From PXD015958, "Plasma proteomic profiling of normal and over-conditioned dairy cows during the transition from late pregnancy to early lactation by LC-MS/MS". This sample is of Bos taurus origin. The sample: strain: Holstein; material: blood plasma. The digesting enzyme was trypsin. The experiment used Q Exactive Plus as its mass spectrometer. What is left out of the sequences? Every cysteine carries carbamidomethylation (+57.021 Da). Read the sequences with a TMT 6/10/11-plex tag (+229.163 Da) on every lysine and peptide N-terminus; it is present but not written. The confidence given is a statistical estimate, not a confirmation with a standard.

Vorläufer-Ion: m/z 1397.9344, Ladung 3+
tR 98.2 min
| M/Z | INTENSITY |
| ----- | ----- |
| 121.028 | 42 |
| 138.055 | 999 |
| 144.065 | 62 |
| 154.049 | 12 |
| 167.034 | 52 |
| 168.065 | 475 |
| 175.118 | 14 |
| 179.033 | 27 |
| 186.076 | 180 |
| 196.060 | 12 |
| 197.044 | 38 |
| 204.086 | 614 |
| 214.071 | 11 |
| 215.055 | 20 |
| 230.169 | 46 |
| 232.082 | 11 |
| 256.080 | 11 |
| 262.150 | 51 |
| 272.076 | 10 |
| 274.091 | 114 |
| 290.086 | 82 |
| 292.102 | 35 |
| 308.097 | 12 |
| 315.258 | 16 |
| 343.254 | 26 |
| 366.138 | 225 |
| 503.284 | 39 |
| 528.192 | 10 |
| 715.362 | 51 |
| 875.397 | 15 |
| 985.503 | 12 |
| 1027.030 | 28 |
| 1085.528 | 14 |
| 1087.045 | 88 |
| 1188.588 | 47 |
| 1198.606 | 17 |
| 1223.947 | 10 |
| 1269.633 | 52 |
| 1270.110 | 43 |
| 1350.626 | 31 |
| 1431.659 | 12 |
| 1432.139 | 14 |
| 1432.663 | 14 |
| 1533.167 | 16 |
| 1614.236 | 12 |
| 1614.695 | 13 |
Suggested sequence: LCPDCPLLAPLN(+2220.77)DSR picked at isotope +1
ID confidence: 0.90
Modifications: an N-glycan of composition HexNAc4Hex5NeuAc1NeuGc1 on N12
Monoisotopic mass: 4189.7638 Da
Matched intensity: 88%
Bonds covered: 8 of 14
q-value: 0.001
Observed mass: 4190.781 Da (M+1 peak)
Residues the ladder does not order: P3-D4, P6-L7, A9-D13
Peak labels: y1 at 175.118, y2 at 262.150, b1 at 343.254, b2 at 503.284, b4 at 715.362, b5 at 875.397, b7 at 1085.528, b8 at 1198.606, a1 at 315.258, ox HexNAc fragment at 138.055, ox HexNAc fragment at 144.065, ox HexNAc-2H2O at 168.065, ox HexNAc-H2O at 186.076, ox HexNAc at 204.086, ox NeuAc-H2O at 274.091, ox NeuGc-H2O at 290.086, ox NeuAc at 292.102, ox NeuGc at 308.097, ox HexHexNAc at 366.138, ox Hex2HexNAc at 528.192, Y0^2 at 985.503, Y1^2 at 1087.045, Y2^2 at 1188.588, Y4^2 at 1350.626, Y5^2 at 1431.659, intact tag at 230.169